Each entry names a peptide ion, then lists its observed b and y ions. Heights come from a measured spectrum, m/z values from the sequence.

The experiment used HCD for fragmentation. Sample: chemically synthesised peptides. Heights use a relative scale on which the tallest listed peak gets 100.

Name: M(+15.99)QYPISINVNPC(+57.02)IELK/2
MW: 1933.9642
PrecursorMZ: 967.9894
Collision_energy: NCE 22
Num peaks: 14
276.101 54 b2+
389.239 8 y3+
439.165 100 b3+
649.301 21 b5+
748.911 22 y13++
759.407 38 y6+
830.442 45 y14++
849.417 18 b7+
873.450 39 y7+
1062.529 9 b9+
1086.561 41 y9+
1176.572 22 b10+
1286.677 37 y11+
1496.814 76 y13+

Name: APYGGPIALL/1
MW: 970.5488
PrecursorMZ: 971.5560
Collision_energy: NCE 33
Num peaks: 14
169.097 17 b2+
245.186 3 y2+
316.223 4 y3+
332.160 9 b3+
389.182 15 b4+
446.203 46 b5+
526.360 28 y5+
543.256 17 b6+
640.403 3 y7+
656.340 100 b7+
727.377 79 b8+
803.466 2 y8+
840.461 33 b9+
900.519 14 y9+

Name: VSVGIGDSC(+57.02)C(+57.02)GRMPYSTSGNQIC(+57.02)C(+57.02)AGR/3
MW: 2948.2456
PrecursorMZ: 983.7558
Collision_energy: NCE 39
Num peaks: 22
175.119 46 y1+
187.108 100 b2+
232.140 23 y2+
303.178 26 y3+
343.198 46 b4+
463.208 27 y4+
623.239 62 y5+
736.323 43 y6+
864.381 25 y7+
978.424 19 y8+
1035.423 36 b10+
1035.446 36 y9+
1117.953 19 y19++
1122.478 48 y10+
1161.469 32 y20++
1223.526 16 y11+
1247.493 32 y22++
1310.558 35 y12+
1324.045 11 b24++
1332.546 13 y24++
1570.674 40 y14+
1701.714 10 y15+

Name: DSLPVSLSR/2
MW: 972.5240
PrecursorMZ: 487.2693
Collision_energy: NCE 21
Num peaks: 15
175.119 1 y1+
203.066 8 b2+
262.151 2 y2+
316.150 8 b3+
329.698 96 y6++
375.235 1 y3+
386.240 17 y7++
413.203 1 b4+
462.267 7 y4+
512.271 1 b5+
561.336 4 y5+
599.304 1 b6+
658.388 100 y6+
712.388 1 b7+
771.472 3 y7+

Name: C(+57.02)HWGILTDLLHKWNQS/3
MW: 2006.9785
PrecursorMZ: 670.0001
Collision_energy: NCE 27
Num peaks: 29
234.108 11 y2+
298.097 100 b2+
348.151 3 y3+
400.196 25 y6++
434.710 5 b7++
456.738 13 y7++
484.176 26 b3+
492.224 22 b8++
513.280 19 y8++
534.231 3 y4+
541.198 9 b4+
548.766 4 b9++
570.793 4 y9++
621.317 4 y10++
654.282 34 b5+
662.326 25 y5+
673.837 10 b11++
677.859 10 y11++
762.912 40 y13++
767.366 21 b6+
799.385 45 y6+
830.924 5 b13++
855.952 78 y14++
887.946 14 b14++
912.469 21 y7+
983.440 39 b8+
1096.524 15 b9+
1140.580 5 y9+
1209.609 12 b10+

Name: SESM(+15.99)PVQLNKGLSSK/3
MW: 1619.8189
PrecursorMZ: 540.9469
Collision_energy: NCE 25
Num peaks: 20
147.113 1 y1+
217.082 31 b2+
234.145 1 y2+
304.114 4 b3+
321.177 1 y3+
423.756 1 y8++
451.149 4 b4+
487.785 3 y9++
491.282 2 y5+
537.319 1 y10++
585.846 73 y11++
619.377 1 y6+
659.363 14 y12++
702.879 100 y13++
733.420 2 y7+
767.401 3 y14++
775.329 1 b7+
846.504 2 y8+
974.563 3 y9+
1170.684 4 y11+

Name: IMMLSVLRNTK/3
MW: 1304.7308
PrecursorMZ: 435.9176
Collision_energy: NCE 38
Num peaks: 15
147.113 8 y1+
245.132 17 b2+
248.160 1 y2+
362.203 6 y3+
365.732 3 y6++
376.172 3 b3+
409.248 11 y7++
465.790 9 y8++
518.305 9 y4+
531.310 4 y9++
631.389 28 y5+
730.457 19 y6+
817.489 100 y7+
930.573 46 y8+
1061.614 7 y9+

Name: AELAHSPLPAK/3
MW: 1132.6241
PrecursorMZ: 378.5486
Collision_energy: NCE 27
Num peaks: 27
147.113 36 y1+
158.105 3 y3++
201.087 52 b2+
218.150 17 y2+
261.637 3 b5++
263.173 5 y5++
305.153 2 b6++
306.689 2 y6++
314.171 3 b3+
315.203 100 y3+
353.680 2 b7++
375.219 74 y7++
385.208 1 b4+
410.222 4 b8++
410.737 34 y8++
428.287 7 y4+
467.279 56 y9++
522.267 2 b5+
525.340 37 y5+
531.801 20 y10++
609.299 4 b6+
612.372 51 y6+
706.352 1 b7+
749.430 17 y7+
819.436 3 b8+
820.468 8 y8+
916.489 2 b9+

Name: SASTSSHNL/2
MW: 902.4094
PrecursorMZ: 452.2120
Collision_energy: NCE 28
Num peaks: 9
132.102 15 y1+
159.076 82 b2+
246.108 12 b3+
246.145 6 y2+
383.204 12 y3+
470.236 15 y4+
557.268 42 y5+
658.315 36 y6+
745.348 100 y7+

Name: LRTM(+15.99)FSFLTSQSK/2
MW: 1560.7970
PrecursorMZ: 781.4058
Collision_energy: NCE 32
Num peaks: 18
147.113 44 y1+
234.145 100 y2+
362.203 22 y3+
449.235 50 y4+
449.237 50 y8++
450.226 10 b7++
550.283 34 y5+
557.292 10 b9++
663.367 10 y6+
665.344 9 b5+
708.353 8 b12++
752.376 13 b6+
897.468 14 y8+
899.444 54 b7+
1012.528 50 b8+
1044.536 8 y9+
1113.576 34 b9+
1200.608 25 b10+